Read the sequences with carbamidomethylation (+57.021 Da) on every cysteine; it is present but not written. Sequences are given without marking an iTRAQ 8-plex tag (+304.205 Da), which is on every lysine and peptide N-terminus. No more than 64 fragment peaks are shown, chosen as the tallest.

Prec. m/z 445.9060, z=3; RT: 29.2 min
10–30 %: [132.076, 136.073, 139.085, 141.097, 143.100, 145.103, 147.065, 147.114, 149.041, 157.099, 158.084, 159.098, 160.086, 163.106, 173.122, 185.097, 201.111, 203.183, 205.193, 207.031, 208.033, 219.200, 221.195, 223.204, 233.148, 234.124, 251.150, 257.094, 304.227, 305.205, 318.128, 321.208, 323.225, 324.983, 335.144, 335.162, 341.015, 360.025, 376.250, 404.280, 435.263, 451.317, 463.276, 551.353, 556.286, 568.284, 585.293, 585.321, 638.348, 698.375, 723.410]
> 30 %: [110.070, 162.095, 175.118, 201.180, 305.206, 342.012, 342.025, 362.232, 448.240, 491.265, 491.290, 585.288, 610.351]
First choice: GEFLHLCR
Match probability: 0.98
Lower-ranked matches: nothing close
Modifications: only the fixed ones
Formula: C52[13C]7H94N17[15N]O15S
Error: -8.2 ppm
Matched intensity: 26%
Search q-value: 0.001
Protein: THO complex subunit 2 (THOC2, A0ABI7VVE9)
Protein positions: 22-29
Explained peaks:
| m/z | ion |
|---|---|
| 175.12 | y1 |
| 335.14 | y2 |
| 448.24 | y3 |
| 585.29 | y4 |
| 698.38 | y5 |
| 362.23 | b1 |
| 638.35 | b3 |
| 318.13 | y2-NH3 |
| 463.28 | a2 |
| 610.35 | a3 |
| 110.07 | imm. H |

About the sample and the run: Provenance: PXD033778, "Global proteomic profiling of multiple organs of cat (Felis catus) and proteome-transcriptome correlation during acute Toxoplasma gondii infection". Source species: Felis catus. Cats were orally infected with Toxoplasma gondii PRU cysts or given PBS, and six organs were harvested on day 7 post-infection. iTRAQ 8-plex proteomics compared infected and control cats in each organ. Recorded for this sample: time: 7 days post-infection. Proteins were proteolysed with trypsin. The instrument in this experiment was TripleTOF 5600.